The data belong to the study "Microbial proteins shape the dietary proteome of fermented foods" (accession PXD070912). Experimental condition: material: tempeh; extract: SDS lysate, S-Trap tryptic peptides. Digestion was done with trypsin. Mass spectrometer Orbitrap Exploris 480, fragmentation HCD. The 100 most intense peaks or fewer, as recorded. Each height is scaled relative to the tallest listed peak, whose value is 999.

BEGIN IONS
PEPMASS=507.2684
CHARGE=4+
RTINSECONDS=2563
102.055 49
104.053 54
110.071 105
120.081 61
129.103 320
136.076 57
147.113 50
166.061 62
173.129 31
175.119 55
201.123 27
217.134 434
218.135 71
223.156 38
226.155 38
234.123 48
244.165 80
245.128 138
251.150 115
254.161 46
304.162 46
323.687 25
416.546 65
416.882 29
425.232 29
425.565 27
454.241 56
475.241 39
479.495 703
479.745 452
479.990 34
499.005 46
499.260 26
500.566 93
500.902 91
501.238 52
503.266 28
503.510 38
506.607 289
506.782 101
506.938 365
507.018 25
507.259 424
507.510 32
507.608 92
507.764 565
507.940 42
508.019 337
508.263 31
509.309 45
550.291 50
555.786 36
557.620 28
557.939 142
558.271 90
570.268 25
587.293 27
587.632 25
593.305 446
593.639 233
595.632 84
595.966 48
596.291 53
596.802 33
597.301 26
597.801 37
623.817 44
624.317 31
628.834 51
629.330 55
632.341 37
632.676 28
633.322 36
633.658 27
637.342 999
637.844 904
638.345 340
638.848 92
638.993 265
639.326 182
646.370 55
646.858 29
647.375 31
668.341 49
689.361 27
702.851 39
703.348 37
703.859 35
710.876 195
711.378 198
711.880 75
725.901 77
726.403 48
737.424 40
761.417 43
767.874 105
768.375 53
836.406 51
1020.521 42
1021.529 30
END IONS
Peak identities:
102.055: immonium E
104.053: immonium M
129.103: y(1)-H2O+
136.076: immonium Y
147.113: y(1)+
201.123: y(2)-NH3+
509.309: y(4)+
632.341: y(17)+++
632.676: y(17)+++ isotope
646.858: y(11)++
725.901: y(13)++
726.403: y(13)++ isotope
737.424: y(6)+
761.417: y(14)++
Candidate peptides:
1) MKNMASAAKEQVDIYKAK, 90%
Mods: none; Molecular formula: C87H148N24O27S2; Theoretical neutral mass: 2025.0387 Da; Share of listed intensity explained: 8%; Bonds covered: 7 of 17; Measured neutral mass: 2025.044 Da